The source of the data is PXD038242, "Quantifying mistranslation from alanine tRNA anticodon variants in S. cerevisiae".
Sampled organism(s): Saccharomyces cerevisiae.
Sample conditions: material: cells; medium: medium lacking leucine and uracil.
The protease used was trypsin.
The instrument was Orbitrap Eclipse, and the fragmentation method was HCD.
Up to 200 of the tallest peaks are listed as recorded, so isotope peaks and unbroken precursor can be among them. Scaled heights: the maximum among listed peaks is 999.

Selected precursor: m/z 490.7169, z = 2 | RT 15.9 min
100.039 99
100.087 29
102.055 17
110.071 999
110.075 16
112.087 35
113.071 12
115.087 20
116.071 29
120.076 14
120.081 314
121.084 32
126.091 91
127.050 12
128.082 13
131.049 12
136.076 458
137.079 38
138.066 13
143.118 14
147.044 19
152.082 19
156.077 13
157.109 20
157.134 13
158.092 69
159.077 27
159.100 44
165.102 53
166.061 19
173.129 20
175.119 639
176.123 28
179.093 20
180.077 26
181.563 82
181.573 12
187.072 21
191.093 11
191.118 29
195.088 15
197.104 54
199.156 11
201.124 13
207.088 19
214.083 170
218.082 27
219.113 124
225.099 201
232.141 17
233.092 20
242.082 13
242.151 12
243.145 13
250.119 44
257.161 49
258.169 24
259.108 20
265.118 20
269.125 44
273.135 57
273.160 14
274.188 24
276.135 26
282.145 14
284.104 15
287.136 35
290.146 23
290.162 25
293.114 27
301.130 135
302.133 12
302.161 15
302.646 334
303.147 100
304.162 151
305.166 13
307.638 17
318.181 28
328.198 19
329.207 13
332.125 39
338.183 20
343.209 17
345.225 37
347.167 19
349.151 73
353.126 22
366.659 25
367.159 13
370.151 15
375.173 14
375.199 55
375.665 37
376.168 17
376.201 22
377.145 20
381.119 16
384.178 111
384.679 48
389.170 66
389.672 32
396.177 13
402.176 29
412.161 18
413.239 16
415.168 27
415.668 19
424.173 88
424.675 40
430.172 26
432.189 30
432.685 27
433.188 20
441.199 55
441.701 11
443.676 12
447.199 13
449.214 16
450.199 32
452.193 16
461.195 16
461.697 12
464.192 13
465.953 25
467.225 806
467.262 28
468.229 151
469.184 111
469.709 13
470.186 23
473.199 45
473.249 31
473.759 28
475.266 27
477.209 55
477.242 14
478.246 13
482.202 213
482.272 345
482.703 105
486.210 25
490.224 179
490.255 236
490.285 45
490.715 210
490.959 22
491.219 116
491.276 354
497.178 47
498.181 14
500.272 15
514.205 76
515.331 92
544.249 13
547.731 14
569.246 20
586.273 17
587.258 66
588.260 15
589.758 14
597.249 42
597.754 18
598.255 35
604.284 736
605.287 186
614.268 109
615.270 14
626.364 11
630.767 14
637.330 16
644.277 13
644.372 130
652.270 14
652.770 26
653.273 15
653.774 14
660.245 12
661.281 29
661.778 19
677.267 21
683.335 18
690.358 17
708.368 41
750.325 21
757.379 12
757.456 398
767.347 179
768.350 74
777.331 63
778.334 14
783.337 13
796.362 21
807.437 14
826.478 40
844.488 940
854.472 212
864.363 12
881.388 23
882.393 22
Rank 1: [Acetyl]-GNYHYER 90%
Modifications: acetylation on the N-terminus | Calculated mass: 979.4148 Da | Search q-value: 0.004 | Taxon: Saccharomyces cerevisiae | Residues whose order the peaks leave open: none
Assignments: y1 (175.119), y2 (304.162), y3 (467.225), y4 (604.284), y4++ (302.646), y5 (767.347), y5++ (384.178), y6 (881.388), y6++ (441.199), b1 (100.039), b2 (214.083), b3 (377.145), b4 (514.205), b5 (677.267), y1-H2O (157.109), y1-NH3 (158.092), y2-NH3 (287.136), y3-H2O (449.214), y3-NH3 (450.199), y4-H2O (586.273), y4-NH3 (587.258), y5-NH3 (750.325), y5-H2O++ (375.173), y5-NH3++ (375.665), y6-NH3 (864.363), y6-H2O++ (432.189), y6-NH3++ (432.685), b4-NH3 (497.178), b5-NH3 (660.245), a3 (349.151), a4 (486.210), parent-NH3++ (482.202), parent++ (490.715), internal-YE-CO (265.118), internal-YH-CO (273.135), internal-YE (293.114), internal-YH (301.130), internal-HYE-H2O (412.161), internal-HYE (430.172), internal-YHY (464.192), imm(E) (102.055), imm(H) (110.071), imm(R-NH3) (112.087), imm(Y) (136.076), imm(Y) 13C (137.079), y1 13C (176.123), internal-YH 13C (302.133), y4++ 13C (303.147), y2 13C (305.166), y5-NH3++ 13C (376.168), y5++ 13C (384.679), y6-NH3++ 13C (433.188), y6++ 13C (441.701), y3 13C (468.229), parent-NH3++ 13C (482.703), parent++ 13C (491.219), b4-NH3 13C (498.181), y4-NH3 13C (588.260), y4 13C (605.287), y5 13C (768.350), y6 13C (882.393)